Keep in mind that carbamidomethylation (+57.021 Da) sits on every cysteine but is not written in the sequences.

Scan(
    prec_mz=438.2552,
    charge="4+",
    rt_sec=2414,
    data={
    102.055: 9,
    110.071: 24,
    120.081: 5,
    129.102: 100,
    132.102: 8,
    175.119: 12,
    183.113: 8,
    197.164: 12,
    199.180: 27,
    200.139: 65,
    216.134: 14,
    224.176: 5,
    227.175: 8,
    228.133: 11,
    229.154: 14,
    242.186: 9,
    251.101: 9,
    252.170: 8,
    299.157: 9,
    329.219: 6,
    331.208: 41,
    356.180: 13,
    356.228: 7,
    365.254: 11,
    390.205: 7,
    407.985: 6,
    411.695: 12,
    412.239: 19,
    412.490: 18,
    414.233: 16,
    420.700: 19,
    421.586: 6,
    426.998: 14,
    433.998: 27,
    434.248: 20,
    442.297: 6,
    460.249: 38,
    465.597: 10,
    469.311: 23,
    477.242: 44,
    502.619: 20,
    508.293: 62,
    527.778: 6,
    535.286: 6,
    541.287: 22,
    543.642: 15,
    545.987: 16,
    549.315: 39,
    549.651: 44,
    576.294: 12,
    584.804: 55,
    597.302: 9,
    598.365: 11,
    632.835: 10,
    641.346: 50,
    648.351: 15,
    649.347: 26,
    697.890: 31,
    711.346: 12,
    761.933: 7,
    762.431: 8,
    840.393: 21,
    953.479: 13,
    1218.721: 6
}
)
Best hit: NIKIISKIENHEGVR [99%]
Molecular formula: C76H132N24O23 | Monoisotopic mass: 1748.9897 Da | Mass error: +1.1 ppm | Intensity explained: 64% | Cleavages seen: 13 of 14 | From protein: Pyruvate kinase PKM (PKM, P14618) | Position in protein: 264-278 | Measured neutral mass: 1748.992 Da | Order not shown by the fragments: G13-V14
What each peak is: imm. E 102.055, imm. H 110.071, y1 175.119, int(II-CO) 199.180, a2 200.139, int(SK) 216.134, int(II) 227.175, b2 228.133, int(IK) 242.186, y5 2+ 299.157, int(ISK) 329.219, y3 331.208, y6 2+ 356.180, b3 356.228, y10 3+ 390.205, y7-H2O 2+ 411.695, y7 2+ 420.700, precursor-NH3 4+ 433.998, precursor-NH3 4+ 13C 434.248, int(KIIS) 442.297, y4 460.249, y12 3+ 465.597, b4 469.311, y8 2+ 477.242, y13 3+ 508.293, y9 2+ 541.287, y14 3+ 545.987, y10-NH3 2+ 576.294, y10 2+ 584.804, y5 597.302, y11-NH3 2+ 632.835, y11 2+ 641.346, y12 2+ 697.890, y6 711.346, y13 2+ 761.933, y13 2+ 13C 762.431, y7 840.393, y8 953.479

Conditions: The sample derives from Homo sapiens. Digestion protease: trypsin. The method of fragmentation was HCD.